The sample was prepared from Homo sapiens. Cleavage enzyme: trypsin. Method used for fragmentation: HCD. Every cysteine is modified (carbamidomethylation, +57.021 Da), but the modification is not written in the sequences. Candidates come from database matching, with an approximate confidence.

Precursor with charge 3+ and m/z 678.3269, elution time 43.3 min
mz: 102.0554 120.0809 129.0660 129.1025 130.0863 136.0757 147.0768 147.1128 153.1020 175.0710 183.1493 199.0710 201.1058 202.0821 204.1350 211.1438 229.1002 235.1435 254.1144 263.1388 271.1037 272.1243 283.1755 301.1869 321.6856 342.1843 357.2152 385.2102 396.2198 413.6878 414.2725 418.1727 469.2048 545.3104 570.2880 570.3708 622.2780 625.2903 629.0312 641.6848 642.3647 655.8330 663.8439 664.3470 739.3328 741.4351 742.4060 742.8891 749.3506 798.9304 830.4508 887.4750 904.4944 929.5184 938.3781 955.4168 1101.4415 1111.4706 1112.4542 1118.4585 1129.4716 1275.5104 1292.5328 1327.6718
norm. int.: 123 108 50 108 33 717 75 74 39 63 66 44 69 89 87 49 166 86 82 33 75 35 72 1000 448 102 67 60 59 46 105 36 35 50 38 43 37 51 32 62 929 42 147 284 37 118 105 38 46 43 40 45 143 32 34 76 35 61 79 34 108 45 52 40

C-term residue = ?
Lysine (K).

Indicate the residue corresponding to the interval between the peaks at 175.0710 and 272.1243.
gap=97.0533; residue=proline (P); residue mass=97.0528

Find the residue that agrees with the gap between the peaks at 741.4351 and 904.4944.
It works out to 163.0593, which fits tyrosine (Y) (residue mass 163.0633).

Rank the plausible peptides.
SSPLGQNDNSEYVPMLPGK, confident

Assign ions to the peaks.
y1 at 147.11, y2 at 204.14, y3 at 301.19, y4 at 414.27, y5 at 545.31, y6 at 642.36, y6++ at 321.69, y7 at 741.44, y8 at 904.49, b2 at 175.07, b3 at 272.12, b4 at 385.21, b6 at 570.29, b11 at 1129.47, b12 at 1292.53, y1-H2O at 129.10, y1-NH3 at 130.09, y3-H2O at 283.18, y8-NH3 at 887.48, b3-H2O at 254.11, b11-H2O at 1111.47, b11-NH3 at 1112.45, b12-NH3 at 1275.51, a2 at 147.08, a4 at 357.22, internal-PL-CO at 183.15, internal-PM-CO at 201.11, internal-NS at 202.08, internal-PL at 211.14, internal-PM at 229.10, internal-YV-CO at 235.14, internal-YV at 263.14, internal-PML at 342.18, internal-PLGQND at 625.29, immonium E at 102.06, immonium Y at 136.08

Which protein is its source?
Insulin receptor substrate 4 (IRS4, O14654), residues 817 to 835.

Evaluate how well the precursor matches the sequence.
Compared with the calculated m/z (678.3263), the error amounts to +0.8 ppm.